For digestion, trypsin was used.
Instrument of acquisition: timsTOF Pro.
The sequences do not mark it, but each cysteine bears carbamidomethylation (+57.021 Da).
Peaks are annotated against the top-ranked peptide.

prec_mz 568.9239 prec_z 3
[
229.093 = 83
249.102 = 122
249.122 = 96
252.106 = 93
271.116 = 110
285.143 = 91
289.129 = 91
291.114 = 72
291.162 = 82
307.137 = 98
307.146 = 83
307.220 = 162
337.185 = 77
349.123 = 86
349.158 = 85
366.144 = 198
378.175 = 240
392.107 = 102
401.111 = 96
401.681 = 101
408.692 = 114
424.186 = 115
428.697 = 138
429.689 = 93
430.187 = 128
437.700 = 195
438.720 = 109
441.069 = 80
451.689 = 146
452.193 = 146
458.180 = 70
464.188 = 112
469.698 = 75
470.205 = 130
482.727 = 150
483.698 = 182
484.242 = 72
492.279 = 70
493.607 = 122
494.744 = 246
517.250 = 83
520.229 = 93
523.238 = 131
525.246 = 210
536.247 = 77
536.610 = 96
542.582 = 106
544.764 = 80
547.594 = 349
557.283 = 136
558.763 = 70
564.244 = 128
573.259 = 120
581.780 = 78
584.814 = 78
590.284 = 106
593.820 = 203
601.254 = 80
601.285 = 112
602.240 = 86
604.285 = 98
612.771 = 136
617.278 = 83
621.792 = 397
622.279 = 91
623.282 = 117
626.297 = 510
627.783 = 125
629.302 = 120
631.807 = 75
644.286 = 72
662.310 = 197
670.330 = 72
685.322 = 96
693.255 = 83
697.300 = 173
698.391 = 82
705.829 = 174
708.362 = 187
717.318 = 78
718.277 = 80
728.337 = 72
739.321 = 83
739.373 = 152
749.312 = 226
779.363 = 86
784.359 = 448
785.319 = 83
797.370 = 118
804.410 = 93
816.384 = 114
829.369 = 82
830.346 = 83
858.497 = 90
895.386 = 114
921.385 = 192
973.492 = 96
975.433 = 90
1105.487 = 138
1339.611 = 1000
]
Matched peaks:
- 307.15: y2 +CK
- 378.18: y3 +A
- 525.25: y4 +F
- 626.30: y5 +T
- 739.37: y6 +I
- 438.72: y7^2 +H
- 1105.49: y9 +ND
- 621.79: y10^2 +H
- 1339.61: y11 +P
- 705.83: y12^2 +A
- 779.36: y13^2 +F
- 366.14: b3 +M(+15.99)FA
- 483.70: b8^2
- 289.13: y2-H2O
- 612.77: y10-H2O^2
- 547.59: precursor-CH4SO^3
- 349.16: int(PHN)
- 464.19: int(PHND)
Shortlist:
* M(+15.99)FAPHNDHITFACK (prob. 0.99)
Modifications: oxidation on M1 | Theoretical neutral mass: 1703.7548 Da | Error: -2.9 ppm | Bonds covered: 11 of 13 | Observed mass: 1703.750 Da | Order not shown by the fragments: N6-D7, C13-K14